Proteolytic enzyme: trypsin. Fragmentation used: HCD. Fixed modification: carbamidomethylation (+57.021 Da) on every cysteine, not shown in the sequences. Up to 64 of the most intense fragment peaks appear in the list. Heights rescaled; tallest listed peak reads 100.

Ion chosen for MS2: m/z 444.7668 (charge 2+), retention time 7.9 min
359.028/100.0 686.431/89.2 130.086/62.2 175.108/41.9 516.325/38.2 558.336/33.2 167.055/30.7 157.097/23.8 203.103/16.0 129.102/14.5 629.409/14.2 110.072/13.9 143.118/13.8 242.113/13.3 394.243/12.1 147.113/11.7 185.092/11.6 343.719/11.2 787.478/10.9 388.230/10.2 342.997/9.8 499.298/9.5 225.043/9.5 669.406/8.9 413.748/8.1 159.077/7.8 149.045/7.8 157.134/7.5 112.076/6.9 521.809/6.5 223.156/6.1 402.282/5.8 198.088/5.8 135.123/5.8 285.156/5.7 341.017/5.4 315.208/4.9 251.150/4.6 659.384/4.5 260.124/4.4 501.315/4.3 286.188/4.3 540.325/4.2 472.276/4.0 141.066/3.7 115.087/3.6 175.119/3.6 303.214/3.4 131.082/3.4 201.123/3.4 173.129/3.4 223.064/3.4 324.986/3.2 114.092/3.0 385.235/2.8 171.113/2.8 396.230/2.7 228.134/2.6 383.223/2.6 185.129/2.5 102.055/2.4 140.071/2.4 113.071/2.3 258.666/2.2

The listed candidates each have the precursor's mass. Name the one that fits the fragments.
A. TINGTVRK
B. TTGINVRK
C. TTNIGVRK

Answer B: TTGINVRK.

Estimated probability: 99%
Interpreted peaks:
| m/z | ion |
|---|---|
| 147.113 | y1 |
| 303.214 | y2 |
| 402.282 | y3 |
| 516.325 | y4 |
| 258.666 | y4^2 |
| 629.409 | y5 |
| 315.208 | y5^2 |
| 686.431 | y6 |
| 343.719 | y6^2 |
| 787.478 | y7 |
| 394.243 | y7^2 |
| 203.103 | b2 |
| 260.124 | b3 |
| 129.102 | y1-18 |
| 130.086 | y1-17 |
| 286.188 | y2-17 |
| 499.298 | y4-17 |
| 669.406 | y6-17 |
| 385.235 | y7-18^2 |
| 185.092 | b2-18 |
| 242.113 | b3-18 |
| 175.108 | a2 |
| 131.082 | int(TG-28) |
| 141.066 | int(TG-18) |
| 143.118 | int(GI-28) |
| 159.077 | int(TG) |
| 171.113 | int(GI) |
| 228.134 | int(IN) |
| 285.156 | int(GIN) |